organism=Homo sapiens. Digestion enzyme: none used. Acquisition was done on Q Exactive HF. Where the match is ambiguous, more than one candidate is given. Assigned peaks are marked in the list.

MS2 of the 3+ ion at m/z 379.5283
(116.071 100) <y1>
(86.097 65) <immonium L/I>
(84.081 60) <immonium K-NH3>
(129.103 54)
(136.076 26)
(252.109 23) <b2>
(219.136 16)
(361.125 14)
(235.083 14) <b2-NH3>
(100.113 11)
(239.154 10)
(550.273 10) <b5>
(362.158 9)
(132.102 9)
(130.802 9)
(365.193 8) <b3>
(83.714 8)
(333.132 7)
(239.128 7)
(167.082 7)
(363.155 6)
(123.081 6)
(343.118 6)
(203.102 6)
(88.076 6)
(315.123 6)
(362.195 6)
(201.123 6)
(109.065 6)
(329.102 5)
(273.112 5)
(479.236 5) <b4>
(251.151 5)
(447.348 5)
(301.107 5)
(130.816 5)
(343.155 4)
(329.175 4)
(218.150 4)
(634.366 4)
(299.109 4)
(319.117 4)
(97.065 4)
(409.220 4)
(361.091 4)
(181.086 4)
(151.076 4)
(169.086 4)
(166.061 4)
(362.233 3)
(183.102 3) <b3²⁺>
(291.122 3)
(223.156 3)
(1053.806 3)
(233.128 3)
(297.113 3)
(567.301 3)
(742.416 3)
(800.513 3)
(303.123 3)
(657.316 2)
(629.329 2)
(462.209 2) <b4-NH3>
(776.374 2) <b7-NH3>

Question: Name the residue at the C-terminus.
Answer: Proline, P.

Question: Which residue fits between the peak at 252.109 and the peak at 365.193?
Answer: A gap of 113.084 fits leucine or isoleucine (L/I), residue mass 113.084.

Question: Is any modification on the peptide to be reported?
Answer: No modifications to list.

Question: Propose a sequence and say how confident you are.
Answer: NHINAKDDLP, 0.99